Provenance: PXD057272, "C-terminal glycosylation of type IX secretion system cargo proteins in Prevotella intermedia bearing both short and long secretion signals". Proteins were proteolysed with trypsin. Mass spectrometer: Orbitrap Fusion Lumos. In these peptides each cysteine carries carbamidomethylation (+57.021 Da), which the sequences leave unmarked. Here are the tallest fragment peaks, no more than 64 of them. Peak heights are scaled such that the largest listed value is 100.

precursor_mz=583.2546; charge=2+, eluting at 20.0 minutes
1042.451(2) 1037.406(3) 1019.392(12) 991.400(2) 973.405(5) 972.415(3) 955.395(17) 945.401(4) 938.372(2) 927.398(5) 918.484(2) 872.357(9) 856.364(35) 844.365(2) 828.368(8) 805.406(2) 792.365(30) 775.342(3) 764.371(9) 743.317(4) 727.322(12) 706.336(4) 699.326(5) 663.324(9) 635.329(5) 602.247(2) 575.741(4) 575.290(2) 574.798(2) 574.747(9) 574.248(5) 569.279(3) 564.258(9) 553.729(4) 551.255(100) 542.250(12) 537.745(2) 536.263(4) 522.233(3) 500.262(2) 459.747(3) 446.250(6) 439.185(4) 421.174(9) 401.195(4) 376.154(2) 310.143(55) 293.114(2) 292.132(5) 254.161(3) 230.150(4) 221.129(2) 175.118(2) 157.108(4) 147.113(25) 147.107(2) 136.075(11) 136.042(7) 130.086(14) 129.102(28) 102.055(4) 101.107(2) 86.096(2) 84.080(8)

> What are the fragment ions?
84.080 → imm(K-NH3)
101.107 → imm(K)
102.055 → imm(E)
129.102 → y1-H2O
130.086 → y1-NH3
136.075 → imm(Y)
147.113 → y1
254.161 → b2
292.132 → y2-H2O
293.114 → y2-NH3
310.143 → y2
401.195 → b3
421.174 → y3-H2O
439.185 → y3
500.262 → b4-CH4SO
536.263 → a4
551.255 → prec-CH4SO++
564.258 → b4
574.248 → prec-H2O++
602.247 → y4
663.324 → b5-CH4SO
699.326 → a5
727.322 → b5
792.365 → b6-CH4SO
828.368 → a6
856.364 → b6
945.401 → y7-CH4SO
955.395 → b7-CH4SO
991.400 → a7
1019.392 → b7

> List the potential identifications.
1. RPM[Oxidation]YYEM[Dioxidation]K, highly likely

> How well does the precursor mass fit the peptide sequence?
Computed m/z 583.2545, giving +0.2 ppm error.

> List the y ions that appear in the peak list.
y1, y2, y3 and y4.